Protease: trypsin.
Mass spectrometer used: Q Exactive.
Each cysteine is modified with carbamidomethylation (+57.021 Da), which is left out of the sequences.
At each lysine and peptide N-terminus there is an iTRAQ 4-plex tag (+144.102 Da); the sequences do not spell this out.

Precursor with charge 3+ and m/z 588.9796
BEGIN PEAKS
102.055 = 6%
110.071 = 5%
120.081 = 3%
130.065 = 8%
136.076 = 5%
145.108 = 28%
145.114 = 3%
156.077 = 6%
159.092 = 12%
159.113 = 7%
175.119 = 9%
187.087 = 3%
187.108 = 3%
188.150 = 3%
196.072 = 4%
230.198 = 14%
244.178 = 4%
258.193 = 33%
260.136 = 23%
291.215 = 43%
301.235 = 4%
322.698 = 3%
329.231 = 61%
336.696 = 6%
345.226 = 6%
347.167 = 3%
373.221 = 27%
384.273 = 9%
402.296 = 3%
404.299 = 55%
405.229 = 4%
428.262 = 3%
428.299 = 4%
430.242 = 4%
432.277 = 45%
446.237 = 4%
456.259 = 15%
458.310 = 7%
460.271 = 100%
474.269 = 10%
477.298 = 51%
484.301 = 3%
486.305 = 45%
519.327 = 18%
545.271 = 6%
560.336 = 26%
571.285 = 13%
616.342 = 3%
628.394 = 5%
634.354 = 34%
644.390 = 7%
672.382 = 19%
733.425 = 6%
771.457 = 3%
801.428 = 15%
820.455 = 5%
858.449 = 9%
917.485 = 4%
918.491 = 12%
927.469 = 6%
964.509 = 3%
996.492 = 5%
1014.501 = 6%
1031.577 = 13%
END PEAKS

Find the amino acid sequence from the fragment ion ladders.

The neutral mass is 1763.917 Da for the 3+ precursor at m/z 588.9796.

y ladder as read from the C-terminus, with water plus a proton (19.018) as the base:
y1 291.215: +272.197 = K(+144.10)
y2 404.299: +113.084 = L/I
y3 519.327: +115.028 = D
y4 634.354: +115.027 = D
y5 733.425: +99.071 = V
y6 820.455: +87.030 = S
y8 964.509: +144.054 = a mass that would fit G + S
MH+ minus the last y ion: 800.42 = residues left unassigned

Start at 1.007 (a proton) and follow the b series from the N-terminus:
b1 244.178: +243.171 = V with the terminal +144.10
b2 373.221: +129.043 = E
b3 486.305: +113.084 = L/I
b4 672.382: +186.077 = W
b5 801.428: +129.046 = E
b6 858.449: +57.021 = G

The complement of y 820.455 lies 87.03 from b 858.449: S

The match is VELWEGSSVDDIK (calculated mass 1763.919 Da). These steps cannot tell L from I.

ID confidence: secure, 99%
Annotation:
ion	m/z
y1 +K	291.22
y2 +I	404.30
y3 +D	519.33
y4 +D	634.35
y5 +V	733.43
y6 +S	820.46
y8 +GS	964.51
b1 +V	244.18
b2 +E	373.22
b3 +L	486.31
b4 +W	672.38
b5 +E	801.43
b6 +G	858.45
y4-H2O	616.34
b7-H2O	927.47
b8-H2O	1014.50
a2	345.23
a3	458.31
a4	644.39
immonium E	102.06
immonium W	159.09
cleaved tag	145.11